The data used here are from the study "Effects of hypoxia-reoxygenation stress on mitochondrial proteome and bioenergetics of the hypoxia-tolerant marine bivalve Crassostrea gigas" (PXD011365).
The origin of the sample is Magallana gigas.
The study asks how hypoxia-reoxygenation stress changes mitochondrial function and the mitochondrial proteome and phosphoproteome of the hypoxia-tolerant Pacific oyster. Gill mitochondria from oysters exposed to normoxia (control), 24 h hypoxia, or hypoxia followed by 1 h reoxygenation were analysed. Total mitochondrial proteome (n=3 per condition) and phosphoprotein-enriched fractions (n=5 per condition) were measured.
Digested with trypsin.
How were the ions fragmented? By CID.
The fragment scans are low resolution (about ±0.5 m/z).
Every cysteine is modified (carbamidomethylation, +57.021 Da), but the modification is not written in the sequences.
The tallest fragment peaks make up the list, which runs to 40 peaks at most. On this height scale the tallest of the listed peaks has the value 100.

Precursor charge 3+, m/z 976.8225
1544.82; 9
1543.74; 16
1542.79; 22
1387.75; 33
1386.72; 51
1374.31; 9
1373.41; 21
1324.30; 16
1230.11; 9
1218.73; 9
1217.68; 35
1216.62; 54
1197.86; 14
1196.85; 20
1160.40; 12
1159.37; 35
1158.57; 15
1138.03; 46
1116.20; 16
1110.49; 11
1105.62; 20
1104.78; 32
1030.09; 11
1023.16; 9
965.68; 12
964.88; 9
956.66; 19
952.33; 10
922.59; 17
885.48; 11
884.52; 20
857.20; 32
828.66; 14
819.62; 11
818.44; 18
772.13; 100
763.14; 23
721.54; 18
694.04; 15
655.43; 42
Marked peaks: -
Peptide call: no confident match